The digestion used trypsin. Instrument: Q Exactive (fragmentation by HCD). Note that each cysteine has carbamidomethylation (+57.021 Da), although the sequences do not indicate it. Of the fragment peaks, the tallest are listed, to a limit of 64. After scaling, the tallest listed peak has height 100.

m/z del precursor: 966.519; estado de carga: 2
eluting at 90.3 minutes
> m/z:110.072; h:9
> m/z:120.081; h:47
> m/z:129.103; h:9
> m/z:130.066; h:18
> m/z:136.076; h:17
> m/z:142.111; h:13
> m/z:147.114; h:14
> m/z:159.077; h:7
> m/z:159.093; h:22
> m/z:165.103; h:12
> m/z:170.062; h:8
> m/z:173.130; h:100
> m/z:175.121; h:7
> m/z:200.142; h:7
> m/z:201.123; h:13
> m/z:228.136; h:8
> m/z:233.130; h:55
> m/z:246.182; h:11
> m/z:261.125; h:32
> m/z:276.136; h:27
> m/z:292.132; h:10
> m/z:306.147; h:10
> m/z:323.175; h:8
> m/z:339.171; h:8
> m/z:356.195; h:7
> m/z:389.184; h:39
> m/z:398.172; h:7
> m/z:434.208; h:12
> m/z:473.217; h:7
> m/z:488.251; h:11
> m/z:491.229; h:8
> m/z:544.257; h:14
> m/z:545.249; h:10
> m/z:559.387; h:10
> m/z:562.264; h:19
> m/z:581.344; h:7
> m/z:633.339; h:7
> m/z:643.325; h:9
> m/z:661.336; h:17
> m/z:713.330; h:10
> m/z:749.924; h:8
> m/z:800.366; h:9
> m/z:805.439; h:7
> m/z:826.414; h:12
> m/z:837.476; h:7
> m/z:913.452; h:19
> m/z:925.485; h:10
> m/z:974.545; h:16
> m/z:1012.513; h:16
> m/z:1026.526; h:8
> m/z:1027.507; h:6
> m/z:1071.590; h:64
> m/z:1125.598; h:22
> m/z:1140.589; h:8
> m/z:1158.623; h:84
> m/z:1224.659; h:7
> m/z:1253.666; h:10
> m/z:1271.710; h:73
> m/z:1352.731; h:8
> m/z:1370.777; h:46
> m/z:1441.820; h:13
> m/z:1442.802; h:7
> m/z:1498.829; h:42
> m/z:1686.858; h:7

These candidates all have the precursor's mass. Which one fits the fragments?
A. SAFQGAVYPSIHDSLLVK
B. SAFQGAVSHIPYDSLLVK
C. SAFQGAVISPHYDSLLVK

Candidate C, SAFQGAVISPHYDSLLVK. Ion matches (b and y): 15 for A, 16 for B and 19 for C.

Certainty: high
Fragment matches: Imm-H at 110.072; Imm-F at 120.081; y1-H2O at 129.103; Imm-Y at 136.076; y1 at 147.114; b2 at 159.077; internal IS-CO at 173.130; internal IS at 201.123; internal GAV at 228.136; y2 at 246.182; internal FQ at 276.136; b3 at 306.147; internal QGAV at 356.195; b4 at 434.208; b5-H2O at 473.217; b5 at 491.229; b6-H2O at 544.257; y5 at 559.387; b6 at 562.264; a7 at 633.339; b7-H2O at 643.325; b7 at 661.336; internal PHYDSL at 713.330; y14²⁺ at 749.924; y15-NH3²⁺ at 805.439; y7 at 837.476; y8 at 974.545; y9 at 1071.590; y10 at 1158.623; y11 at 1271.710; y12 at 1370.777; y13 at 1441.820; y14 at 1498.829; b16 at 1686.858